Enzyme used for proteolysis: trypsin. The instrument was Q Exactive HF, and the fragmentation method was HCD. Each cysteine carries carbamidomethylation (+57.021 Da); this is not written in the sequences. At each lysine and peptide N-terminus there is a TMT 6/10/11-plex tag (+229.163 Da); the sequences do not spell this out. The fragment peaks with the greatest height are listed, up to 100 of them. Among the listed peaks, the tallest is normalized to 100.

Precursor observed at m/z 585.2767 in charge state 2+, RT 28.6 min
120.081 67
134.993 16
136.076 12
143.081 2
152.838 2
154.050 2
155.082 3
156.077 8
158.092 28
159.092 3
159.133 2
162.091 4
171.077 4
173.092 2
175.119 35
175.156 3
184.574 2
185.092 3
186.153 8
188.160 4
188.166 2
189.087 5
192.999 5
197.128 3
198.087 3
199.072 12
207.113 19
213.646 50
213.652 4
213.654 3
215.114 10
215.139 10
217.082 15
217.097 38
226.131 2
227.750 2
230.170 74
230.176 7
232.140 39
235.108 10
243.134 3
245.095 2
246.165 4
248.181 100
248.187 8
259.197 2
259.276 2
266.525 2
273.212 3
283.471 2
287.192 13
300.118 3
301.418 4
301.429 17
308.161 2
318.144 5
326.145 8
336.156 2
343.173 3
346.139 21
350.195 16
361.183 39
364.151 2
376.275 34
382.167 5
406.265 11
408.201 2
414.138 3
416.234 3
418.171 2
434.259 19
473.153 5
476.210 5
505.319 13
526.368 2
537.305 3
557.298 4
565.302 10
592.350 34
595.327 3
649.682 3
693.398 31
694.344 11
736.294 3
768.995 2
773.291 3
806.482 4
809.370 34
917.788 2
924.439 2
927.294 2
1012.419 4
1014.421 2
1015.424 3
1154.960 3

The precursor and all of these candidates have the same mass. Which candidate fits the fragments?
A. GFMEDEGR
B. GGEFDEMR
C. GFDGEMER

Answer: A (GFMEDEGR).

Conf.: 0.99
Peak identities:
| m/z | ion |
|---|---|
| 120.081 | Imm-F |
| 158.092 | y1-NH3 |
| 175.119 | y1 |
| 215.114 | y2-NH3 |
| 230.170 | tag ion |
| 232.140 | y2 |
| 259.197 | a1 |
| 287.192 | b1 |
| 343.173 | y3-H2O |
| 361.183 | y3 |
| 406.265 | a2 |
| 434.259 | b2 |
| 476.210 | y4 |
| 537.305 | a3 |
| 565.302 | b3 |
| 694.344 | b4 |
| 736.294 | y6 |
| 809.370 | b5 |